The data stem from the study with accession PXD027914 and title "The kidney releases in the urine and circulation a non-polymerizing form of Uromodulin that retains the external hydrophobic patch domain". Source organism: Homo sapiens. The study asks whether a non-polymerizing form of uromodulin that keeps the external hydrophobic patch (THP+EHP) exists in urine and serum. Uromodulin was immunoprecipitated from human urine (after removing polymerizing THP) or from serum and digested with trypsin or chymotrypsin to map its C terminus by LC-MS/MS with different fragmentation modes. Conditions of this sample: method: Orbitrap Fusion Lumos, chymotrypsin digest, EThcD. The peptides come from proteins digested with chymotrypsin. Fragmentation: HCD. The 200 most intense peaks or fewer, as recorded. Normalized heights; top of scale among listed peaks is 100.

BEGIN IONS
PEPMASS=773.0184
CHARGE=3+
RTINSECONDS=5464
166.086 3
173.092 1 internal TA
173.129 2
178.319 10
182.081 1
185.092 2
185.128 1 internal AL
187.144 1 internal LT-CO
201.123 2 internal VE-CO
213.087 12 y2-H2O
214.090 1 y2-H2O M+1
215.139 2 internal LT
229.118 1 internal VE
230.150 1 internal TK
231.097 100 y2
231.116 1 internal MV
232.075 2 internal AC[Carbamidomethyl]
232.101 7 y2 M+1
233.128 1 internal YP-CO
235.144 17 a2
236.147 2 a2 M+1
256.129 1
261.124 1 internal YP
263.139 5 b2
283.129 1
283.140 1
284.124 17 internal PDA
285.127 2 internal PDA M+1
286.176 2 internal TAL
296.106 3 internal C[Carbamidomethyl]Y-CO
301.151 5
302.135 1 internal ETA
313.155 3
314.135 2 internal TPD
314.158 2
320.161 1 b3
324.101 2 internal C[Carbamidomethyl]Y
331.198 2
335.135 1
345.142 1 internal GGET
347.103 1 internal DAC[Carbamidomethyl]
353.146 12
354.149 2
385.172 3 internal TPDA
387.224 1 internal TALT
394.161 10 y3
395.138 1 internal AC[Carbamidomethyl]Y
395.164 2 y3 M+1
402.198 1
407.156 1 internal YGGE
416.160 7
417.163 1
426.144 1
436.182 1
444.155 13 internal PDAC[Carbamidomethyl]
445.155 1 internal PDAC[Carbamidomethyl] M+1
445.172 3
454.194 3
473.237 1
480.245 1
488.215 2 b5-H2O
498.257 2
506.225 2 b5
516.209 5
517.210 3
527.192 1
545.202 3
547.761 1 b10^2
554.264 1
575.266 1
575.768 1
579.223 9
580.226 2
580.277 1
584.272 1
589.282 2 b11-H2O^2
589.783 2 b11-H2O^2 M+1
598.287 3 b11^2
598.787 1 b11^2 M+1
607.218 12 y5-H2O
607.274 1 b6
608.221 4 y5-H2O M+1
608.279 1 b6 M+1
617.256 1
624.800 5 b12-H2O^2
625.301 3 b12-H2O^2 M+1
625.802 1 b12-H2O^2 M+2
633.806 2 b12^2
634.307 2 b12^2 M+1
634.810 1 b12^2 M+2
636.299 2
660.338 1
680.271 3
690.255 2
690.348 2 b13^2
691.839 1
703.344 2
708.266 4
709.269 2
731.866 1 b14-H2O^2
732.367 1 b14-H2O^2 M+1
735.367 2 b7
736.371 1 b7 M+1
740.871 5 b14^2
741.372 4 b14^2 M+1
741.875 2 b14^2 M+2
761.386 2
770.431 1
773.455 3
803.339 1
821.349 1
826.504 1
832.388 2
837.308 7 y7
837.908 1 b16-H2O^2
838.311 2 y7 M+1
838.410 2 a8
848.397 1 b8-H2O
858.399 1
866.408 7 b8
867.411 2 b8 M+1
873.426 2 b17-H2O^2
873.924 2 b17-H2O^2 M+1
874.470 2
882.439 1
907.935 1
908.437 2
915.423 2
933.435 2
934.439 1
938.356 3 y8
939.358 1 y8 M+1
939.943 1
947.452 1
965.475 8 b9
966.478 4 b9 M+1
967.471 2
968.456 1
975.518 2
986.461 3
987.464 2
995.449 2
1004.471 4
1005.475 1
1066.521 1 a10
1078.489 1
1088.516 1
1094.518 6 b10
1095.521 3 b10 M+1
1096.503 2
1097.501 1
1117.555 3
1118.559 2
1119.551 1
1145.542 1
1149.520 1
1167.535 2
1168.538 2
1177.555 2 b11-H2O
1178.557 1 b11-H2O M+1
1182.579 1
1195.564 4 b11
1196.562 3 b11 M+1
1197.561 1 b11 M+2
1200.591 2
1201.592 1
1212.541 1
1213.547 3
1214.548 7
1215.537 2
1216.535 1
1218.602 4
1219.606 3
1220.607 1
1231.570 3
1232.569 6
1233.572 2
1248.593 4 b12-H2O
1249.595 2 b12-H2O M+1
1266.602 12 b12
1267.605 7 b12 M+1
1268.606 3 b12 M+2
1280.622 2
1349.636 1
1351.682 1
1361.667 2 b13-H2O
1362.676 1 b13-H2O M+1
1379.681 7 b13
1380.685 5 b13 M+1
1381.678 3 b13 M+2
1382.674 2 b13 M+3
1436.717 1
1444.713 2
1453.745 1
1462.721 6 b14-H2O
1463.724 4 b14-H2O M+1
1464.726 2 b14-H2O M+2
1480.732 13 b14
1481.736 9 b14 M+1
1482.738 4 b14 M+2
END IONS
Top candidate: VYGGETKMVETALTPDAC[Carbamidomethyl]YPD
Conf.: secure
Monoisotopic mass: 2316.0290 Da | Precursor mass error: +1.9 ppm | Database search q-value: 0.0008 | Taxon: Homo sapiens | Measured neutral mass: 2316.033 Da